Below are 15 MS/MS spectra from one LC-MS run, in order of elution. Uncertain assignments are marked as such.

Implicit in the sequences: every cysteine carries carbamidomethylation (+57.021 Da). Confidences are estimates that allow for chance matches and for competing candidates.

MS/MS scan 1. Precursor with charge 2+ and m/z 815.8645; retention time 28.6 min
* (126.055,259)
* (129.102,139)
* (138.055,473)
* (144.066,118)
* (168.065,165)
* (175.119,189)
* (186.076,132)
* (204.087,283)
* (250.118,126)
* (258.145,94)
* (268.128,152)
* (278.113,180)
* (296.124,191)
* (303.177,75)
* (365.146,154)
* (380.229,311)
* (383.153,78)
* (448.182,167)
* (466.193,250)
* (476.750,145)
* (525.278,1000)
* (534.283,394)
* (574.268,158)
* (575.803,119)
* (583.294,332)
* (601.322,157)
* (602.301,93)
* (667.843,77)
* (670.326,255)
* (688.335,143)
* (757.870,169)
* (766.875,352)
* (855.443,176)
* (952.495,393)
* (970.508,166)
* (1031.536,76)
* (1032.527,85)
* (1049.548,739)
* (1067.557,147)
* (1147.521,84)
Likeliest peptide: REAEPPVGGGSGDSCR (45%)
Neutral mass: 1629.714 Da
Fragment assignments:
* (126.055,259) (?)
* (129.102,139) (?)
* (138.055,473) (?)
* (144.066,118) (?)
* (168.065,165) (?)
* (175.119,189) (y1)
* (186.076,132) (?)
* (204.087,283) (?)
* (250.118,126) (?)
* (258.145,94) (?)
* (268.128,152) (?)
* (278.113,180) (?)
* (296.124,191) (?)
* (303.177,75) (?)
* (365.146,154) (?)
* (380.229,311) (?)
* (383.153,78) (?)
* (448.182,167) (?)
* (466.193,250) (?)
* (476.750,145) (?)
* (525.278,1000) (?)
* (534.283,394) (?)
* (574.268,158) (?)
* (575.803,119) (?)
* (583.294,332) (b5)
* (601.322,157) (?)
* (602.301,93) (?)
* (667.843,77) (?)
* (670.326,255) (?)
* (688.335,143) (?)
* (757.870,169) (?)
* (766.875,352) (?)
* (855.443,176) (?)
* (952.495,393) (?)
* (970.508,166) (?)
* (1031.536,76) (?)
* (1032.527,85) (?)
* (1049.548,739) (?)
* (1067.557,147) (?)
* (1147.521,84) (?)

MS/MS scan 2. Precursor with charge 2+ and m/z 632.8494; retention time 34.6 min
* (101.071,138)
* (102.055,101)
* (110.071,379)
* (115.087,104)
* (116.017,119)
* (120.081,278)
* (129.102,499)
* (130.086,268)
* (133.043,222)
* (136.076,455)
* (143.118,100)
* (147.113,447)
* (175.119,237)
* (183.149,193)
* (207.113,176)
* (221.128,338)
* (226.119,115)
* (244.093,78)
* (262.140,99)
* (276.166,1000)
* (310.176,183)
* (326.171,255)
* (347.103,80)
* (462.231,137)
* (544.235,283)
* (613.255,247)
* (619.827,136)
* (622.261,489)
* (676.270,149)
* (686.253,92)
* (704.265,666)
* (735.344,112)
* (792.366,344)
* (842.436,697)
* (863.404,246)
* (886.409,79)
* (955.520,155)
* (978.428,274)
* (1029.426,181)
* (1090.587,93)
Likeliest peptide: RVQTIEDLYK (75%)
Neutral mass: 1263.684 Da
Fragment assignments:
* (101.071,138) (Q immonium)
* (102.055,101) (E immonium)
* (110.071,379) (?)
* (115.087,104) (?)
* (116.017,119) (?)
* (120.081,278) (?)
* (129.102,499) (y1-H2O)
* (130.086,268) (y1-NH3)
* (133.043,222) (?)
* (136.076,455) (Y immonium)
* (143.118,100) (?)
* (147.113,447) (y1)
* (175.119,237) (?)
* (183.149,193) (?)
* (207.113,176) (?)
* (221.128,338) (?)
* (226.119,115) (?)
* (244.093,78) (?)
* (262.140,99) (?)
* (276.166,1000) (?)
* (310.176,183) (y2)
* (326.171,255) (?)
* (347.103,80) (?)
* (462.231,137) (?)
* (544.235,283) (?)
* (613.255,247) (?)
* (619.827,136) (?)
* (622.261,489) (?)
* (676.270,149) (?)
* (686.253,92) (?)
* (704.265,666) (?)
* (735.344,112) (?)
* (792.366,344) (?)
* (842.436,697) (b7)
* (863.404,246) (?)
* (886.409,79) (?)
* (955.520,155) (b8)
* (978.428,274) (?)
* (1029.426,181) (?)
* (1090.587,93) (y9-H2O)
Probable second peptide in the scan: EREECPLDAGLCADTR/3 at m/z 631.28, with 175.119 y1 | 276.166 y2 | 462.231 y4 | 544.235 b4 | 622.261 y5 | 704.265 b5 | 735.344 y6 | 792.366 y7 | 863.404 y8 | 978.428 y9 | 1029.426 b8

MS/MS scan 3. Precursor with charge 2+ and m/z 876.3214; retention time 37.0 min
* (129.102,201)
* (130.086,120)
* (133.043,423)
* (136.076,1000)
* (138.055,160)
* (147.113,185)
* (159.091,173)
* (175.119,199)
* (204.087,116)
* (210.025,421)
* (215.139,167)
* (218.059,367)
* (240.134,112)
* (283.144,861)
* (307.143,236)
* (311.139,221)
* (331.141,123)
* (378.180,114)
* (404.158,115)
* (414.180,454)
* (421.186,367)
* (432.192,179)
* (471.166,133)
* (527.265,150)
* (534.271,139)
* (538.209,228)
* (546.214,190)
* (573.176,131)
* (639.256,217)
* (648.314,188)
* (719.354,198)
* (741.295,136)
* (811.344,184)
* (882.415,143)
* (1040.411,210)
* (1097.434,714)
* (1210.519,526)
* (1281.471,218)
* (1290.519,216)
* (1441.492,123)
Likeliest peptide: no confident match
Neutral mass: 1750.628 Da

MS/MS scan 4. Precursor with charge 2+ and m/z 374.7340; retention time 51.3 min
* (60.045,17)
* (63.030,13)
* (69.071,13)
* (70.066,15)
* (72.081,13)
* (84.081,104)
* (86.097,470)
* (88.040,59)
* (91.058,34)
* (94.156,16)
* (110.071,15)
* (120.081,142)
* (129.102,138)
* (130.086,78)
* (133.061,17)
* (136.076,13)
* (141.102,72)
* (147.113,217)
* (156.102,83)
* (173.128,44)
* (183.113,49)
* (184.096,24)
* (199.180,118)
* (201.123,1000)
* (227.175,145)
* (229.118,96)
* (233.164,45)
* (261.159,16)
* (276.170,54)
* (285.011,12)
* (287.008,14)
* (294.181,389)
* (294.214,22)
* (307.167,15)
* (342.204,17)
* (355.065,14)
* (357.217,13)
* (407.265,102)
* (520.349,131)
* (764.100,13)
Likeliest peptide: unassigned
Neutral mass: 747.453 Da

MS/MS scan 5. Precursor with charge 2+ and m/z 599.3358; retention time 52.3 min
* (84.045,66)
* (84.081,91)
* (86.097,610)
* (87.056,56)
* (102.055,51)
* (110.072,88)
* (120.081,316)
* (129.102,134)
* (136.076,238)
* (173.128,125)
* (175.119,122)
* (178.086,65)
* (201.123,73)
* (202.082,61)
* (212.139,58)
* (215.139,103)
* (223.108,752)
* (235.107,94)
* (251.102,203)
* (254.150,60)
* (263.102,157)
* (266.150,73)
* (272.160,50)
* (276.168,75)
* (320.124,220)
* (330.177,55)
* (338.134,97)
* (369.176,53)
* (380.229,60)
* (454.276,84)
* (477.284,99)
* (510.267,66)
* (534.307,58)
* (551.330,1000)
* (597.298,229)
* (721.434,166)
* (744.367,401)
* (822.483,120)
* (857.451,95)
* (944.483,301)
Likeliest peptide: no peptide assigned
Neutral mass: 1196.657 Da
Part of the spectrum fits: SYSIFSYATR/2 at m/z 597.79, with 175.119 y1 | 251.102 b2 | 276.168 y2 | 338.134 b3 | 510.267 y4 | 597.298 y5 | 744.367 y6 | 857.451 y7 | 944.483 y8

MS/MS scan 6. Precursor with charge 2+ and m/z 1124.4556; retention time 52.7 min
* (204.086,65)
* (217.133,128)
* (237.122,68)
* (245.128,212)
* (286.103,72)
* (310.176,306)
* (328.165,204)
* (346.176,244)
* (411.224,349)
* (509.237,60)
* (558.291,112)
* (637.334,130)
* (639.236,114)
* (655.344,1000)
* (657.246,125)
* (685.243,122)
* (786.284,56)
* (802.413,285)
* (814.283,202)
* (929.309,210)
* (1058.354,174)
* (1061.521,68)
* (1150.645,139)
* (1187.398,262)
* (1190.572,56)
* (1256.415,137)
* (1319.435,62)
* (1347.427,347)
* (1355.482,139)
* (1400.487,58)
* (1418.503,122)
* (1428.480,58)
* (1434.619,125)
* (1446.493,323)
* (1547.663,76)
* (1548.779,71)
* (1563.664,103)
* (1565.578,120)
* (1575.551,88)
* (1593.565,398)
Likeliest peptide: no reliable match
Neutral mass: 2246.897 Da

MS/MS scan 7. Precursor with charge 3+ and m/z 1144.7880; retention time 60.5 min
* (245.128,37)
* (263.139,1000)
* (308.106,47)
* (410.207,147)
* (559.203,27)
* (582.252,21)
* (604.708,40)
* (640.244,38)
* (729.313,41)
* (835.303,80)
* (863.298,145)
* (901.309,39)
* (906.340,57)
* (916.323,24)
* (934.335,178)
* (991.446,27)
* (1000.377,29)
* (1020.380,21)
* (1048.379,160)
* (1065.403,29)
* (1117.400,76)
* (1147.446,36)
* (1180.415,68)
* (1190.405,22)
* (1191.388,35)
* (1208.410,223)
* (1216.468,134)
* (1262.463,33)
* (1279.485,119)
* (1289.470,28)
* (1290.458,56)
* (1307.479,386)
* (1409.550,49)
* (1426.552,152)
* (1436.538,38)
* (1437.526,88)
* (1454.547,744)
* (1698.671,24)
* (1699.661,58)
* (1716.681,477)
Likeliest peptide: unidentified
Neutral mass: 3431.342 Da

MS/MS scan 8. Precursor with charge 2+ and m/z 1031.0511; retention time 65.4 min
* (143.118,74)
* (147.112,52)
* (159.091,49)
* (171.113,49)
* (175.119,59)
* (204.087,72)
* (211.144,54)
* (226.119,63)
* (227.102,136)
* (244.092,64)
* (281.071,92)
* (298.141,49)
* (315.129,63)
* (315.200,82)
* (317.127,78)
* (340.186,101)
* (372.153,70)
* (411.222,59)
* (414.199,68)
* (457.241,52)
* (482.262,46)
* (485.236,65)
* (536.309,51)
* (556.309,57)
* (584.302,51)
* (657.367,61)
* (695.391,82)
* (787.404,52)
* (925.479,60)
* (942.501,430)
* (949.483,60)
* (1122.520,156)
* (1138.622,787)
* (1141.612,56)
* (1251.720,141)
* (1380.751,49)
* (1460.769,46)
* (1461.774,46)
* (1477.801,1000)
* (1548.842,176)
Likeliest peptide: unknown
Neutral mass: 2060.088 Da

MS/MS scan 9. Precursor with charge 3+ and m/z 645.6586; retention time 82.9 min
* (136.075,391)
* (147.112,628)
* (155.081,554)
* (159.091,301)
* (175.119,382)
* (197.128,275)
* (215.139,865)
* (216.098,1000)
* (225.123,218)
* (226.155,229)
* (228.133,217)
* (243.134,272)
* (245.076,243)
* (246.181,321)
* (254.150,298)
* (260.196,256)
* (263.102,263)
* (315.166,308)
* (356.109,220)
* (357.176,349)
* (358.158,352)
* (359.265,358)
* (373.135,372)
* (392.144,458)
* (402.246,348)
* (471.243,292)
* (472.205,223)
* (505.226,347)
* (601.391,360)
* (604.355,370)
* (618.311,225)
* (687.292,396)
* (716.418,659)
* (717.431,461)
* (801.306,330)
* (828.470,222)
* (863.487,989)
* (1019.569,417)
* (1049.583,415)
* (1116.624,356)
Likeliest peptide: no reliable match
Neutral mass: 1933.954 Da

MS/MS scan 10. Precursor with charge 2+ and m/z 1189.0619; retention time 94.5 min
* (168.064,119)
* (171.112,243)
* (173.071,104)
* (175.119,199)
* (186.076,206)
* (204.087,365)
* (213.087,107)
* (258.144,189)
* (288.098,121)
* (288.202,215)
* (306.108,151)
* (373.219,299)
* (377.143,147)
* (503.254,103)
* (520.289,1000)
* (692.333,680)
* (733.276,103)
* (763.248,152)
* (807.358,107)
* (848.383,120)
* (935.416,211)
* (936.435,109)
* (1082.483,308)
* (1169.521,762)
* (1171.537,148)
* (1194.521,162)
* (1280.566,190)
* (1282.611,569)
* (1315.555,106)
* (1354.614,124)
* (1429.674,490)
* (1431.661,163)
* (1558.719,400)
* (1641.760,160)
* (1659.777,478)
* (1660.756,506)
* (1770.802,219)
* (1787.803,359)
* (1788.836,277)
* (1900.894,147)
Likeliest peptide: no reliable match
Neutral mass: 2376.109 Da

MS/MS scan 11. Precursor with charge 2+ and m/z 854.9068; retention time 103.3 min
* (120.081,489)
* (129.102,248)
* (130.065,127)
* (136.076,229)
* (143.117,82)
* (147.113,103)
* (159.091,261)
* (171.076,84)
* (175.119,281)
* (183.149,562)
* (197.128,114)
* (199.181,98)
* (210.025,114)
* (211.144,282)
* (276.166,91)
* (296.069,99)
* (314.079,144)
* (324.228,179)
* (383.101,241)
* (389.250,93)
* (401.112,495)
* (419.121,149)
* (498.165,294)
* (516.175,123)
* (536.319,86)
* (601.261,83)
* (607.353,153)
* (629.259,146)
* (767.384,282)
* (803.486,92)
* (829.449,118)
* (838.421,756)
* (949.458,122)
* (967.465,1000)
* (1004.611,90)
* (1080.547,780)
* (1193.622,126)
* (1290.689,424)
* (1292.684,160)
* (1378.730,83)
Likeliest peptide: no confident match
Neutral mass: 1707.799 Da

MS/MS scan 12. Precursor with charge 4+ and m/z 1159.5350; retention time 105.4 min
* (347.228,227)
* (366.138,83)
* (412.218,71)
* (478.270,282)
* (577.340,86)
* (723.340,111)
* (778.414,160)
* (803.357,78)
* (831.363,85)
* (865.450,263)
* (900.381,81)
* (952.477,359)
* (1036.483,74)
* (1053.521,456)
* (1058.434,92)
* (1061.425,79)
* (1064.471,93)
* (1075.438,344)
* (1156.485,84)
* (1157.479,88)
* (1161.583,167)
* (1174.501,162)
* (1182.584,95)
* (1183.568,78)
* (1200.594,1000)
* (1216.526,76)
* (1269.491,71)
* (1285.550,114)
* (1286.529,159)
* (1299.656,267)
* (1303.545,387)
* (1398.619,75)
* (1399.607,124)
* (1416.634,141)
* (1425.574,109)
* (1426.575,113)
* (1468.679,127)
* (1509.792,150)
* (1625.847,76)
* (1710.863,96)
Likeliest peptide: not identified
Neutral mass: 4634.111 Da

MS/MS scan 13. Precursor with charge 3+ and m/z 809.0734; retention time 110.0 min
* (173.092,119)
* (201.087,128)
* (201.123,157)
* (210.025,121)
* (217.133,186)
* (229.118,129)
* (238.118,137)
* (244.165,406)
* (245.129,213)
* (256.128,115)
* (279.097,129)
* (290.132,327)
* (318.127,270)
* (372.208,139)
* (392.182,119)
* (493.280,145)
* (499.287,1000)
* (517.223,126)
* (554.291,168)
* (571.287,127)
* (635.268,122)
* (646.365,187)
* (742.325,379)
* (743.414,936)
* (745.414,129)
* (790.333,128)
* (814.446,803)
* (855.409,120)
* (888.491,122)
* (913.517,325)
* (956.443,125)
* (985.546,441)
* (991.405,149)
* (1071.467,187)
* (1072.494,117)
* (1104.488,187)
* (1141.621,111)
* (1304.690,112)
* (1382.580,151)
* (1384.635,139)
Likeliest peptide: no reliable match
Neutral mass: 2424.198 Da

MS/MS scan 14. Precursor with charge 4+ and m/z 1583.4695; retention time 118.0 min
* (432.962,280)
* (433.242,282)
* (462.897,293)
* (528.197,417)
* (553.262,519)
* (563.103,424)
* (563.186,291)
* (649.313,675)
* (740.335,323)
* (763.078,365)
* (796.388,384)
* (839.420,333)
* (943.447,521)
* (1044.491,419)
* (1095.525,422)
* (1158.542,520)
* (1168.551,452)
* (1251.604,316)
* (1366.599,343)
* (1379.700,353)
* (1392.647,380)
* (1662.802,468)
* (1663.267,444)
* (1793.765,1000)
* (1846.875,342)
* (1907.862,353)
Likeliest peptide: no confident match
Neutral mass: 6329.849 Da

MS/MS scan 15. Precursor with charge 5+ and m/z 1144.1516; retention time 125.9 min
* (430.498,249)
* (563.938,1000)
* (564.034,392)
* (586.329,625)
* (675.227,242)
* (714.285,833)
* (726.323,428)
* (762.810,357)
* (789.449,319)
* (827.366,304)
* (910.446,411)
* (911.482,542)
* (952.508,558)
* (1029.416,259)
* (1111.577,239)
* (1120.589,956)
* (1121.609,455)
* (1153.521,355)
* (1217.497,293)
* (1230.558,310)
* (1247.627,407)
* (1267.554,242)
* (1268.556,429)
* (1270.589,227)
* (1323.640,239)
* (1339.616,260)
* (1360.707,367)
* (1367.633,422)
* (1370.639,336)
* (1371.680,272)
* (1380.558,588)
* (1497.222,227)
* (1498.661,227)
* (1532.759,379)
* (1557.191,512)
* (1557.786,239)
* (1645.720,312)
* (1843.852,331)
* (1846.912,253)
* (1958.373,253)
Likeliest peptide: not identified
Neutral mass: 5715.722 Da

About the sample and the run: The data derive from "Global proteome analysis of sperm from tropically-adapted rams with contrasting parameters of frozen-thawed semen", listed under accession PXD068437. This one is from Ovis aries. Label-free shotgun proteomics of sperm from tropically adapted hair rams classified as high or low semen freezability based on the loss of post-thaw motility. Each ram contributed two pooled sperm samples, from odd- and even-numbered collection days, each run in technical duplicate. The aim was to find proteins linked to sperm cryotolerance. Recorded for this sample: strain: hair sheep. The digest was prepared with trypsin. Data acquired on Q Exactive Plus.